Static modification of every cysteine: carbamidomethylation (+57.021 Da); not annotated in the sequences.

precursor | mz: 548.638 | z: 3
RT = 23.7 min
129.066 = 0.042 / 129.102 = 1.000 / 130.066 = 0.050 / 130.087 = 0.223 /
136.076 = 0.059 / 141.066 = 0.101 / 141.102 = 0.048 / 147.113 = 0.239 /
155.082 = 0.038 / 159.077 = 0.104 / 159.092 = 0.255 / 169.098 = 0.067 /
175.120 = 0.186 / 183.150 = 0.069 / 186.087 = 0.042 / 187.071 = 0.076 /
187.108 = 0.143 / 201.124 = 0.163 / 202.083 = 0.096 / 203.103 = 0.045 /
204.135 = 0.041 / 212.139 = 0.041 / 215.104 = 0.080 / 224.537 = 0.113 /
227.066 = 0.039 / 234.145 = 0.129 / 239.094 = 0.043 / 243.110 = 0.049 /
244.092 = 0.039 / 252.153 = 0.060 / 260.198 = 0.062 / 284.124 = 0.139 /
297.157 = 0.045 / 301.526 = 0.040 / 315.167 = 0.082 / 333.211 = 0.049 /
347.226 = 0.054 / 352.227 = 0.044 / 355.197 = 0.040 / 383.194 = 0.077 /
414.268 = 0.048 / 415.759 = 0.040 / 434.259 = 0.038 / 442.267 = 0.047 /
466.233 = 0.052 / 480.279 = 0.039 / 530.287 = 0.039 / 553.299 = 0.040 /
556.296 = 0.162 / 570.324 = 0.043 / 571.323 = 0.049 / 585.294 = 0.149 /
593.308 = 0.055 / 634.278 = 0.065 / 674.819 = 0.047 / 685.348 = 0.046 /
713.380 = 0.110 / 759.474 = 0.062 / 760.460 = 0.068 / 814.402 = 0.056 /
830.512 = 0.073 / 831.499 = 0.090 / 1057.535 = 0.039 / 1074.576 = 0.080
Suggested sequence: KVDVQN(deam)EAGTKNVIK
Confidence in the match: secure, 99%
Chemical formula: C70H122N20O25
Share of listed intensity explained: 36%
Residues whose order the peaks leave open: K1-V4, G9-V13
Annotated peaks:
y1-H2O 129.102
y1 147.113
y1-NH3 130.087
y10 1074.576
y8 830.512
y7 759.474
y2 260.198
b7 814.402
y11-NH3²⁺ 593.308
b4 442.267
b6 685.348
b5 570.324
b5-NH3 553.299
y8²⁺ 415.759
y9²⁺ 480.279

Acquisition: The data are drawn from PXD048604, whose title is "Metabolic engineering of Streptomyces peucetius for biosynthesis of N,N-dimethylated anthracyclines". Organism(s): Streptomyces peucetius subsp. caesius. The digestion used trypsin. Acquisition details: instrument Q Exactive HF, fragmentation HCD.